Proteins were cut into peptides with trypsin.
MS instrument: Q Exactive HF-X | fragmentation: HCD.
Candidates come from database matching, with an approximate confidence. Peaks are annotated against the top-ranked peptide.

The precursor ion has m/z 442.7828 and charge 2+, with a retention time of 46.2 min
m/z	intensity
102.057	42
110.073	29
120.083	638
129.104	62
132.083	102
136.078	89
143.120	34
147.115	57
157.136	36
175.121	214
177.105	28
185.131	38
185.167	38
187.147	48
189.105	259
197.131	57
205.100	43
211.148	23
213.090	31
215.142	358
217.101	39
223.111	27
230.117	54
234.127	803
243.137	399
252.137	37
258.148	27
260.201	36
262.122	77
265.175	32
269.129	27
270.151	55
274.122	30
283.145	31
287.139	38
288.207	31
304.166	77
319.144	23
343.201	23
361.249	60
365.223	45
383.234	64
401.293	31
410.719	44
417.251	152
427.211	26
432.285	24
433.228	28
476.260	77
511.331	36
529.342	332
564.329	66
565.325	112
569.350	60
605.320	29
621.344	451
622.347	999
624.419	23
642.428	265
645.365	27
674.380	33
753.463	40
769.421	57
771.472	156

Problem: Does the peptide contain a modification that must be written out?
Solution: None.

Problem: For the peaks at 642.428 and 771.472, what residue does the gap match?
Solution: The gap equals 129.044 and corresponds to glutamate (E), which has a residue mass of 129.043.

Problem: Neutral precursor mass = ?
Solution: Using (m/z − 1.00728) × 2, the mass is 883.551 Da.

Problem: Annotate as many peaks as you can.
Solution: b2 (243.14), a2 (215.14), y5 (529.34), y6 (642.43), y7 (771.47), internal-LPAT (383.23), y1-H2O (129.10), y3 (361.25), y1 (147.12), internal-PAT (270.15), Imm-E (102.06), y7-H2O (753.46), internal-PAT-H2O (252.14), y2 (260.20), y5-H2O (511.33), y5 2+ (265.18), y4 (432.29), y6-H2O (624.42)

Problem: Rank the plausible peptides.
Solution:
1. IELPATLK (high)

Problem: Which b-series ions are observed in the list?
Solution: b2.